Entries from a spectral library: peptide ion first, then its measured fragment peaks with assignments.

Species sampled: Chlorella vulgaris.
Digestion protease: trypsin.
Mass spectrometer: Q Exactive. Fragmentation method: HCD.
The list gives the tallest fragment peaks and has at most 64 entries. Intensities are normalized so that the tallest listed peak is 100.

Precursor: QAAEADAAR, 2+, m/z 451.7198
101.0715 80 a1
102.0555 15 Imm-E
112.0873 5 Imm-R-NH3
115.0871 41 int AA-CO
127.0870 13
129.0662 93
129.1026 10
143.0818 41 int AA
147.1131 5
149.0236 80
155.0817 64
158.0926 8 y1-NH3
169.0974 4
172.1084 10 a2
173.0925 15 int AE-CO
175.1194 24 y1
183.0771 10 b2-NH3
191.9720 5
200.1033 100 b2
201.0872 17 int AE
226.1187 11
235.9771 16
240.0971 4
243.1459 11 a3
258.1086 6 int ADA
271.1402 12 b3
272.1229 11 int AAE
283.1402 4
284.1227 5
286.1515 9
287.1339 9
292.0394 15
304.1613 8
311.1354 12
329.1450 7 int ADAA
343.1645 4 y7-H2O^2
355.1598 4
382.1718 4 b4-H2O
397.1835 5
400.1803 4 b4
414.2100 8 y4-H2O
415.1942 5 y4-NH3
432.2207 16 y4
433.8315 4
442.7164 4 p-H2O^2
467.2339 4
485.2476 22 y5-H2O
501.2415 3
502.2728 8
503.2577 71 y5
575.2811 5
576.2999 5
596.2817 7
597.2722 4
614.2910 34 y6-H2O
631.3174 9
632.3012 79 y6
667.3199 4
685.3275 21 y7-H2O
702.3547 7
703.3381 68 y7
756.3641 10 y8-H2O
773.3864 4
774.3751 35 y8
Estimated confidence: 0.99

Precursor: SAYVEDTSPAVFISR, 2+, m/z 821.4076
101.0714 18
102.0554 6 Imm-E
112.0511 5
120.0809 36 Imm-F
129.1023 27
130.0863 6
136.0757 100 Imm-Y
143.1176 10
147.1122 22
159.0760 14 b2
169.0968 12 int PA
172.1079 5
175.1187 18 y1
197.1281 10
199.0714 6 int DT-H2O
199.1068 5
200.1035 14
200.1397 10
201.1236 12 int IS
204.1343 6
214.1190 5
216.0972 6
217.0810 5 int DT
218.1488 10
226.1192 5
235.1071 6 int AY
235.1422 19 int YV-CO
242.1493 6
245.0763 7 int ED
247.1074 5
251.0676 12
263.1391 6 int YV
268.1636 5 int PAV
271.1401 13
277.1180 5
283.1414 5
299.1347 6
306.1446 5
311.1717 6
322.1396 43 b3
522.3040 11 y4
658.2434 12
695.2834 12
767.3951 12
789.4684 30 y7
790.4600 18
799.4246 12
811.4332 5
876.4895 14 y8
898.4922 12
974.5720 9
977.5457 25 y9
978.5208 6
1038.5465 11
1092.5756 21 y10
1093.5647 12
1112.6326 11
1137.5505 6
1143.5549 5
1221.6178 31 y11
1222.6158 32 y11 isotope
1223.5936 6
1320.6697 6 y12
1321.6647 14
Estimated confidence: 0.99

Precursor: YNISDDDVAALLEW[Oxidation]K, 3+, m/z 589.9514
101.0710 9
102.0551 20 Imm-E
112.0503 6
120.0808 45
127.0387 6
127.0861 8
129.1022 24 y1-H2O
130.0858 9 y1-NH3
136.0754 40 Imm-Y
143.1174 7
147.1122 14 y1
157.1328 7
175.0856 7
175.1179 10
177.0301 5
183.1476 6
184.0736 26
185.1274 8
199.1790 5
200.1384 7
233.0558 8
233.0911 7
251.0673 48
254.1488 5
261.0861 6 b2-NH3
278.1133 24 b2
313.1624 7
331.1734 30 y2-H2O
349.1845 12 y2
376.2147 8
391.1967 6 b3
393.1964 11
460.2147 10 b4-H2O
476.5298 13
477.1993 11
478.2291 5 b4
480.5401 11
480.8743 13
481.2128 15
481.8598 19
482.5313 76
483.1982 100
509.2226 5
510.2141 9
531.2139 8
534.5593 5
535.2250 13
535.8827 9
536.5495 51
537.2164 99
581.7618 11
591.5680 6
596.2786 6
598.2540 7
599.2530 13
607.3172 6
623.2949 6
680.2885 13
704.3884 7 y5
770.4454 6
775.4312 14 y6
777.4333 5
823.3043 6 b7
846.4567 9 y7
Estimated confidence: 0.90

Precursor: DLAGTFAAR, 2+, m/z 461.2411
101.0712 10
102.0555 9
110.0716 8
112.0869 3 Imm-R-NH3
115.0868 5
120.0809 25 Imm-F
127.0869 4
129.0660 5
129.1023 38
130.0866 14
131.0815 3
136.0757 28
141.0657 4
141.1022 9
143.1180 20
147.1127 19
157.1334 4
158.0922 8 y1-NH3
159.0764 5
159.0915 5
159.1129 4
171.1129 5
175.1188 25 y1
181.0974 4
183.0769 7
183.1127 8
186.1239 4
197.1285 5
199.1804 40
200.1389 4
201.1234 100 a2
211.0714 8
215.1386 5
227.1753 12
229.1177 25 b2
244.1657 10
249.1324 4
249.1599 4
251.0681 8
260.1971 6
300.1621 4
307.1428 8
317.1930 5 y3
334.1762 3
336.1664 6
349.1858 5
359.0276 5
364.1653 20
464.2607 8 y4
474.7465 4
477.2482 7
523.2773 13
534.2713 18
541.3438 7
565.3101 8 y5
604.3198 4 y6-H2O
622.3309 28 y6
630.3539 4
675.3578 3 y7-H2O
693.3679 44 y7
697.3337 35
701.3928 3
810.4216 7
826.4695 4
Estimated confidence: 0.99